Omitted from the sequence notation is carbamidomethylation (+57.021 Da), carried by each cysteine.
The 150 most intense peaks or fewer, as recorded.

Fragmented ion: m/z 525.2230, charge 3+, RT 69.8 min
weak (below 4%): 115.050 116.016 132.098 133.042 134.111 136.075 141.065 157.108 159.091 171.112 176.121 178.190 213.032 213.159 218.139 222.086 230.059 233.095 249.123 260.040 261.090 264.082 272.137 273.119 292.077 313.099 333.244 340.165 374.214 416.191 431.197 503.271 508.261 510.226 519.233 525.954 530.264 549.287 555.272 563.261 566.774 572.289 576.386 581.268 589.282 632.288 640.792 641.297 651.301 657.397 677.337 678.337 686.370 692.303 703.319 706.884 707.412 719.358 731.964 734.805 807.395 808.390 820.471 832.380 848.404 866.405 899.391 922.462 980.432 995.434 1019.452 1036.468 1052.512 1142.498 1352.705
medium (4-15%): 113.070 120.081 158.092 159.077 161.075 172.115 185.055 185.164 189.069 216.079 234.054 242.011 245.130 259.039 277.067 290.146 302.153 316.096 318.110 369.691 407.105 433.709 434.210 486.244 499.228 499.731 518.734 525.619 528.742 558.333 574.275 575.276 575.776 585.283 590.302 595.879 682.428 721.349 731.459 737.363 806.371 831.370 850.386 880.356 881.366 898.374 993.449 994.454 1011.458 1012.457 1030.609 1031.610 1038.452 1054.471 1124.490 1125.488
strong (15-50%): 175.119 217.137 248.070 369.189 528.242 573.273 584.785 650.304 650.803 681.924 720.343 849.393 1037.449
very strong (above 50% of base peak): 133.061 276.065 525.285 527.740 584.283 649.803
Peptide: DCMLGMEFSGRDR
Probability correct: 99%
Chemical formula: C62H100N20O22S3; Calculated monoisotopic mass: 1572.6483 Da; Backbone bonds with an ion: 10 of 12; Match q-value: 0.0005; From protein: Fatty acid synthase (Fasn, P19096); Residues: 1589-1601
Matched peaks: 527.74: y9^2 | 584.28: y10^2 | 649.80: y11^2 | 276.07: b2 | 528.24: y9^2 isotope | 650.30: y11^2 isotope | 175.12: y1 | 584.79: y10^2 isotope | 720.34: y6-17 | 650.80: y11^2 2nd isotope | 369.19: y6^2 | 217.14: int ML-28 | 1037.45: y9-17 | 573.27: y5-17 | 248.07: a2 | 849.39: y7-17 | 585.28: y10^2 2nd isotope | 302.15: int MLG | 1038.45: y9-17 isotope | 499.23: y8^2 | 189.07: int GM | 161.08: int GM-28 | 528.74: y9^2 2nd isotope | 433.71: y7^2 | 721.35: y6-17 isotope | 486.24: y4-17 | 318.11: int GME | 369.69: y6^2 isotope | 737.36: y6 | 120.08: imm. F | 407.11: b3 | 277.07: b2 isotope | 1054.47: y9 | 290.15: y2 | 245.13: int ML | 434.21: y7^2 isotope | 590.30: y5 | 574.28: y5-17 isotope | 518.73: y9-18^2 | 499.73: y8^2 isotope | 158.09: y1-17 | 171.11: int LG | 848.40: y7-18 | 719.36: y6-18 | 176.12: y1 isotope | 866.41: y7 | 640.79: y11-18^2 | 1036.47: y9-18 | 641.30: y11-18^2 isotope | 416.19: int SGRD | 431.20: int LGME | 980.43: y8-17 | 273.12: y2-17 | 233.10: int ME-28 | 572.29: y5-18 | 503.27: y4 | 218.14: int ML-28 isotope | 133.04: imm. C(cam) | 261.09: int ME | 651.30: y11^2 3rd isotope | 157.11: y1-18 | 519.23: y9-18^2 isotope | 264.08: int CM-28 | 292.08: int CM | 272.14: y2-18

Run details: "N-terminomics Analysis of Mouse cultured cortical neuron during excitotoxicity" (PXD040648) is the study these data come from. The origin of the sample is Mus musculus. Experimental condition: strain: C57BL/6; material: primary cortical neurons (embryonic, 7 days in vitro); medium: neurobasal medium with B27; extract: N-terminal peptide enrichment (TAILS); fraction: fraction 2. Proteins were digested with trypsin. How were the spectra acquired? On LTQ Orbitrap, using HCD.